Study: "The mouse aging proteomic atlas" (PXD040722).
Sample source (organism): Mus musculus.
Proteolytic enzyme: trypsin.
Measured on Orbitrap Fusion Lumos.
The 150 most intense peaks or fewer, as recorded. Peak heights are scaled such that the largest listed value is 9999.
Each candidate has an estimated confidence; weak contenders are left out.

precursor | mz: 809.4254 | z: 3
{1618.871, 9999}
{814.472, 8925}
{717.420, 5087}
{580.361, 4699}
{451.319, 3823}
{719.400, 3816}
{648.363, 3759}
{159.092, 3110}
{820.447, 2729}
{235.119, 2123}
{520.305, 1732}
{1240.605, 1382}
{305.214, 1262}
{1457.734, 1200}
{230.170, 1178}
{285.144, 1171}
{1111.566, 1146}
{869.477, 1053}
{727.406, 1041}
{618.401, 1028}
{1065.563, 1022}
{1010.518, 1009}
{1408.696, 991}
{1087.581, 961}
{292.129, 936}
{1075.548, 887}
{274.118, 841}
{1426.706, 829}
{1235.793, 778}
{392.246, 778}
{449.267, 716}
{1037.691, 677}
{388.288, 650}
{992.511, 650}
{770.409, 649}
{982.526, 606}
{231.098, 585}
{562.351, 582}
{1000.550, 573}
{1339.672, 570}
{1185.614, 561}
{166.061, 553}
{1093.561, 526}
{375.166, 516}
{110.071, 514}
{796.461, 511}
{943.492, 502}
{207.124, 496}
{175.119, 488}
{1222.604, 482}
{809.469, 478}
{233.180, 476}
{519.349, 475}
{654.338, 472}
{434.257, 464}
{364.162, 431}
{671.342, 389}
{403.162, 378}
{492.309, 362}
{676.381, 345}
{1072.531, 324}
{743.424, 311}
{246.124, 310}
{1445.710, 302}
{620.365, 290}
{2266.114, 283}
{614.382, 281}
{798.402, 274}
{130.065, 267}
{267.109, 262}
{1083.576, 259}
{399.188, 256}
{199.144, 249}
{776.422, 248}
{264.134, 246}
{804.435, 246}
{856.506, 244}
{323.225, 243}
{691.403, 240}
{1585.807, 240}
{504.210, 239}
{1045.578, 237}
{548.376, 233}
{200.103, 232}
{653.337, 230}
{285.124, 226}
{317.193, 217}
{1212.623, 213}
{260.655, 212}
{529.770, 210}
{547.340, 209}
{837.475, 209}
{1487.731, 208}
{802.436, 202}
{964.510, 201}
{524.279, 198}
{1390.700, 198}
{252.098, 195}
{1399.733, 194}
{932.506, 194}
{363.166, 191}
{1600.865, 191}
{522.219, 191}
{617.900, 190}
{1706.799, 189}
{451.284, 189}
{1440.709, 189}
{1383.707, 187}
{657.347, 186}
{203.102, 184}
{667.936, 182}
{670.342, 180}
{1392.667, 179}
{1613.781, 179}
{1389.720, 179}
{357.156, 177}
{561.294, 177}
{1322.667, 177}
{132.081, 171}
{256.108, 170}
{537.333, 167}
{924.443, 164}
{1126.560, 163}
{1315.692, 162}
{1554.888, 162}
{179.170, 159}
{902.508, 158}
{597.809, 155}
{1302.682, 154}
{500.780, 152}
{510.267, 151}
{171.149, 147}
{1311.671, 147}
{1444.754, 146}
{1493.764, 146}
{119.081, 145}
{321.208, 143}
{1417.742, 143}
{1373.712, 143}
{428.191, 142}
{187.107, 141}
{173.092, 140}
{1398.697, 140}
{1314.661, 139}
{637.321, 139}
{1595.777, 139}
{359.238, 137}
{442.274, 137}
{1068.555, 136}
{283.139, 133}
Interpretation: (tmtpro)-SGAQATW(kyn)TEVSWPHEK(tmtpro)
Posterior probability: 90%
Modifications: a TMTpro tag on the N-terminus, oxidation to kynurenine on W7 and a TMTpro tag on K16
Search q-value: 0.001
Source protein: Hemopexin (Hpx, Q91X72)
Precursor neutral mass: 2425.254 Da
Residues the ladder does not order: none
Peak assignments: 110.071 imm. H | 159.092 imm. W | 173.092 internal-AT | 187.107 internal-VS | 200.103 internal-AQ | 203.102 internal-TE-CO | 207.124 internal-PH-CO | 231.098 internal-TE | 235.119 internal-PH | 246.124 internal-SW-CO | 256.108 internal-SW-H2O | 264.134 internal-TW(kyn)-CO | 267.109 internal-HE | 274.118 internal-SW | 292.129 internal-TW(kyn) | 305.214 intact tag | 363.166 internal-ATW(kyn) | 364.162 internal-PHE | 392.246 b1 | 449.267 b2 | 451.319 y1 | 492.309 a3 | 500.780 y5++ | 520.305 b3 | 522.219 internal-TW(kyn)TE | 562.351 y2-H2O | 580.361 y2 | 620.365 a4 | 648.363 b4 | 691.403 a5 | 717.420 y3 | 719.400 b5 | 796.461 y4-H2O | 802.436 b6-H2O | 814.472 y4 | 820.447 b6 | 982.526 a7 | 992.511 b7-H2O | 1000.550 y5 | 1010.518 b7 | 1083.576 a8 | 1087.581 y6 | 1093.561 b8-H2O | 1111.566 b8 | 1212.623 a9 | 1222.604 b9-H2O | 1240.605 b9 | 1315.692 y8 | 1339.672 b10 | 1408.696 b11-H2O | 1426.706 b11